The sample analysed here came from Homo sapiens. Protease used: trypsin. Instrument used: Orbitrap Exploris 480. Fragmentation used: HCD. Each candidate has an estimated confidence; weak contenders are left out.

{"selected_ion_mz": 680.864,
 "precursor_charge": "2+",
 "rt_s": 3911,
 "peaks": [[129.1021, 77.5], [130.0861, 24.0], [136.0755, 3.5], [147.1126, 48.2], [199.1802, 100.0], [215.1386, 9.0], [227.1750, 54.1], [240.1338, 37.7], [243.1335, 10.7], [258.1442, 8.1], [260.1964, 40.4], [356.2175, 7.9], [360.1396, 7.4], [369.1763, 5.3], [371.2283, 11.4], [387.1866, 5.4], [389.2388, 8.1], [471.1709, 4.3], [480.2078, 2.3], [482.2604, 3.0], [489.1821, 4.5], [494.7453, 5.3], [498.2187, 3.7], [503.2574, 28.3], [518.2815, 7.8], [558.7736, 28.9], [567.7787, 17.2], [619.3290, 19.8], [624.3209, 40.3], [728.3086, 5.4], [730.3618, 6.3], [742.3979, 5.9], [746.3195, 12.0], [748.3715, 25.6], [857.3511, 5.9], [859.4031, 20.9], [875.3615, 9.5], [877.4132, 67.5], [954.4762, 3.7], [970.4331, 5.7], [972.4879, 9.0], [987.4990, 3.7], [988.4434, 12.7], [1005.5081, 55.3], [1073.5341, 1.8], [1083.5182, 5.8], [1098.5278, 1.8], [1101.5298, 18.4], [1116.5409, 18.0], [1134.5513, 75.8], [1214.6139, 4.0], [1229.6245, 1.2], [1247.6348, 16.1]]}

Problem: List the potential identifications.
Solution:
#1 ILEKEETEELK | firm

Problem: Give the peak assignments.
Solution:
129.1021  y1-H2O
130.0861  y1-NH3
147.1126  y1
199.1802  a2
215.1386  int(LE-CO)
227.1750  b2
240.1338  int(EK-H2O)
243.1335  int(LE)
258.1442  int(EK)
260.1964  y2
356.2175  b3
360.1396  int(EET)
369.1763  int(EKE-H2O)
371.2283  y3-H2O
387.1866  int(EKE)
389.2388  y3
489.1821  int(EETE)
494.7453  y8-NH3(2+)
503.2574  y8(2+)
518.2815  y4
558.7736  y9-H2O(2+)
567.7787  y9(2+)
619.3290  y5
624.3209  y10(2+)
730.3618  y6-H2O
742.3979  b6
748.3715  y6
859.4031  y7-H2O
877.4132  y7
954.4762  b8-H2O
972.4879  b8
987.4990  y8-H2O
1005.5081  y8
1073.5341  a9
1083.5182  b9-H2O
1101.5298  b9
1116.5409  y9-H2O
1134.5513  y9
1214.6139  b10
1229.6245  y10-H2O
1247.6348  y10

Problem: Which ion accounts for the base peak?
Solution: The peak at m/z 199.1802 is the ion a2, which here means the first 2 residues (IL), charge 1+, minus CO.

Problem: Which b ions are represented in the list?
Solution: b2, b3, b6, b8, b9 and b10.

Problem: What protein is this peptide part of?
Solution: X-ray repair cross-complementing protein 6 (XRCC6, P12956), residues 328 to 338.

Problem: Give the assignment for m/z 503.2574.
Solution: The signal at m/z 503.2574 is annotated y8(2+): the last 8 residues (KEETEELK), charge 2+.